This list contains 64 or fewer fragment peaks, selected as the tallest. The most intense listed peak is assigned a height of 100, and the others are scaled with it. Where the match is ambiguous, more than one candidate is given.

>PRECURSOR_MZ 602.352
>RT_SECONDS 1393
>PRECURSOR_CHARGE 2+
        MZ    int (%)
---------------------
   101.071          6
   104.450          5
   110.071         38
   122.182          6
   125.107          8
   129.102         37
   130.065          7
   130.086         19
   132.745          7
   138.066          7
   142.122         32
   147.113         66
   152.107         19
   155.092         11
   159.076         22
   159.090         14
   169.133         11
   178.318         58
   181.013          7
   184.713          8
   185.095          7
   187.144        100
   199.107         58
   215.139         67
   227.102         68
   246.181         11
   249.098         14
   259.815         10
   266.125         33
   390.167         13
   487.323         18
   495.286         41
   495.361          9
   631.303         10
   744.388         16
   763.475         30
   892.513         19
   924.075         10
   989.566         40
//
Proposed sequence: LTPEYLQLVK 0.99
Modifications: none
Chemical formula: C57H94N12O16
Explained intensity: 63%
Bond coverage: 6 of 9
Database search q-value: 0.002
Measured neutral mass: 1202.689 Da
Order not shown by the fragments: L1-T2, Y5-L6, Q7-L8
Marked peaks: 101.071 [Q immonium] | 129.102 [y1-H2O] | 130.086 [y1-NH3] | 147.113 [y1] | 187.144 [a2] | 199.107 [internal TP] | 215.139 [b2] | 227.102 [internal PE] | 246.181 [y2] | 390.167 [internal PEY] | 487.323 [y4] | 495.286 [y8^2+] | 744.388 [internal PEYLQL] | 763.475 [y6] | 892.513 [y7] | 989.566 [y8]

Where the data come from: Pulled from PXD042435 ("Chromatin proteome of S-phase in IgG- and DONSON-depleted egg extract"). In terms of species, the sample is from Xenopus laevis. Recorded for this sample: material: egg extract replicating chromatin; fraction: band 09. Enzyme: trypsin. The mass spectrometer used for acquisition was Orbitrap Fusion Lumos.